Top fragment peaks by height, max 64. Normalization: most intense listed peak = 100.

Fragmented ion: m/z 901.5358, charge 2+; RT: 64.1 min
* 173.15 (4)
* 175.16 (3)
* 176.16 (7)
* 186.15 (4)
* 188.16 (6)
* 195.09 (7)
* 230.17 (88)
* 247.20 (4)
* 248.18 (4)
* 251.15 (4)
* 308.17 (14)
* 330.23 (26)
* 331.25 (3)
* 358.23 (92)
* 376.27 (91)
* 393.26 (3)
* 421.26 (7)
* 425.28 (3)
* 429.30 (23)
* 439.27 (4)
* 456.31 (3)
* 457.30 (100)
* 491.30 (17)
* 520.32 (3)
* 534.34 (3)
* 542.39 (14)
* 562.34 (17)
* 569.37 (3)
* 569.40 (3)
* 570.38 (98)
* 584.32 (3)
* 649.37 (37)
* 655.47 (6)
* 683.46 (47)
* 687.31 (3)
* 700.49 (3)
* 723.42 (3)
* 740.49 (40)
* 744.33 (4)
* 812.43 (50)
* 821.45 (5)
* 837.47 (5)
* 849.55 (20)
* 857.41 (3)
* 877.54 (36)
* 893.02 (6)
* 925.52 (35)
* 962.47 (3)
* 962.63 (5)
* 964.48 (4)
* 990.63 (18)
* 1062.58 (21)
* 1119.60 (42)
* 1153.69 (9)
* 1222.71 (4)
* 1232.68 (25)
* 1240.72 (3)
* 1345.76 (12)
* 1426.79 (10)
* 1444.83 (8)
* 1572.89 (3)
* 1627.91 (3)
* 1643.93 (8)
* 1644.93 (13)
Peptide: (+229.16)-QVIIGHLYSADK(+229.16)
P(correct): 0.99
Modifications: a TMT 6/10/11-plex tag on the N-terminus and a TMT 6/10/11-plex tag on K12 | Chemical formula: C77[13C]8H138N18[15N]2O22 | Mass error: +3.7 ppm | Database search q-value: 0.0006 | Residues whose order the peaks leave open: none
Fragment assignments:
mz,ion
195.09,internal-GH
230.17,tag ion
251.15,internal-HL
308.17,internal-IGH
330.23,a(1)
358.23,b(1)
376.27,y(1)
421.26,internal-IIGH
429.30,a(2)
439.27,b(6)^2
457.30,b(2)
491.30,y(2)
542.39,a(3)
562.34,y(3)
570.38,b(3)
649.37,y(4)
655.47,a(4)
683.46,b(4)
740.49,b(5)
812.43,y(5)
849.55,a(6)
877.54,b(6)
893.02,prec-17^2
925.52,y(6)
962.63,a(7)
990.63,b(7)
1062.58,y(7)
1119.60,y(8)
1153.69,b(8)
1222.71,b(9)-18
1232.68,y(9)
1240.72,b(9)
1345.76,y(10)
1426.79,b(11)
1444.83,y(11)

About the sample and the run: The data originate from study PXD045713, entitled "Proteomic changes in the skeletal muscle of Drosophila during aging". Derived from Drosophila melanogaster. Recorded for this sample: run type: fraction series; strain: w1118; material: thorax (skeletal muscle), male; mixed conditions: age 1 week and 8 weeks; fraction: 7. Enzyme used for proteolysis: trypsin. Recorded with HCD fragmentation (instrument: Orbitrap Fusion).